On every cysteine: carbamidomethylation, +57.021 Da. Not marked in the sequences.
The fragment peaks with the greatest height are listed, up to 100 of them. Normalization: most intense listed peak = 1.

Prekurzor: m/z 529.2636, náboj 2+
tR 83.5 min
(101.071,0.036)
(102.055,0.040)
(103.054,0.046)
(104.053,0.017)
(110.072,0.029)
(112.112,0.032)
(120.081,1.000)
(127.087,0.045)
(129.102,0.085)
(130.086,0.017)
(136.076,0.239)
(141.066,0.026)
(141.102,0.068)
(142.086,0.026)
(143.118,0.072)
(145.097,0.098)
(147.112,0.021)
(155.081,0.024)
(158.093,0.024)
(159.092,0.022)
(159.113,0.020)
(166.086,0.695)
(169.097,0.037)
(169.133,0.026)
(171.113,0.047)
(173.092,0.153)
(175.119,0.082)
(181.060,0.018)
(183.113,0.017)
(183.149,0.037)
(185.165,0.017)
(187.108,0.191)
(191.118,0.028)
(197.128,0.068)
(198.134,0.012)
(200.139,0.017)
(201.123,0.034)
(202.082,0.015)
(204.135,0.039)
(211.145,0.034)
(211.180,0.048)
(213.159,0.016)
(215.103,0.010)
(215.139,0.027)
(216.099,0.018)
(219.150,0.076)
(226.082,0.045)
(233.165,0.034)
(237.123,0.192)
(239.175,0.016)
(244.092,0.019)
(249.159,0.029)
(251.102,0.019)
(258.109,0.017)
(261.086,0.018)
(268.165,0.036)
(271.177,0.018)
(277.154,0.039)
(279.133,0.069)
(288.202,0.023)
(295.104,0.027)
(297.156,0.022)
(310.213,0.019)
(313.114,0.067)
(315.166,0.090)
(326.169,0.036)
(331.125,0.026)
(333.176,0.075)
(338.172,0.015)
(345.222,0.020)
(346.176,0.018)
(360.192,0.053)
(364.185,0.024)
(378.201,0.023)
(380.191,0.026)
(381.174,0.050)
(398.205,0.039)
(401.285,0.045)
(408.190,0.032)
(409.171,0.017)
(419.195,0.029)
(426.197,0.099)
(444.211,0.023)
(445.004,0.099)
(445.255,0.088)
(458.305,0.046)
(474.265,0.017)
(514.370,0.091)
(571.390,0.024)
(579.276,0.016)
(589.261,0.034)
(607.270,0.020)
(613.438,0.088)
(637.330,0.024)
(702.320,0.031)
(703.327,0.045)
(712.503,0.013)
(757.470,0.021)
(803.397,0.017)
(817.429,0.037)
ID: ENSLYLTAF (confidence 99%)
Modifications: none | Molecular formula: C49H72N10O16 | Calculated monoisotopic mass: 1056.5128 Da | Matched intensity: 57% | Cleavages seen: 7 of 8 | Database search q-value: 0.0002 | Source protein: Complement C5 (C5, P01031) | Species: Homo sapiens | Neutral mass: 1056.513 Da | Cleavage: one end was not made by the enzyme
Ions assigned: {"102.055": "a1", "120.081": "imm F", "136.076": "imm Y", "145.097": "TA-CO internal", "155.081": "TA-H2O internal", "166.086": "y1", "173.092": "TA internal", "183.113": "SL-H2O internal", "197.128": "LT-H2O internal", "198.134": "LT-H2O internal 13C", "201.123": "SL internal", "202.082": "NS internal", "215.139": "LT internal", "216.099": "a2", "226.082": "b2-H2O", "237.123": "y2", "244.092": "b2", "249.159": "LY-CO internal", "277.154": "LY internal", "297.156": "NSL-H2O internal", "313.114": "b3-H2O", "315.166": "NSL internal", "331.125": "b3", "338.172": "y3", "346.176": "SLY-H2O internal", "360.192": "YLT-H2O internal", "364.185": "SLY internal", "378.201": "YLT internal", "426.197": "b4-H2O", "444.211": "b4", "579.276": "a5", "589.261": "b5-H2O", "607.270": "b5", "703.327": "b6-NH3", "803.397": "b7-H2O"}

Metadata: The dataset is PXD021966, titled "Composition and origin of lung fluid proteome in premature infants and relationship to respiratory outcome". Sample from Homo sapiens. The sample: material: blood plasma; clinical group: intubated premature infant with lung injury. Digestion protease: trypsin. Instrument: Q Exactive (fragmentation by HCD).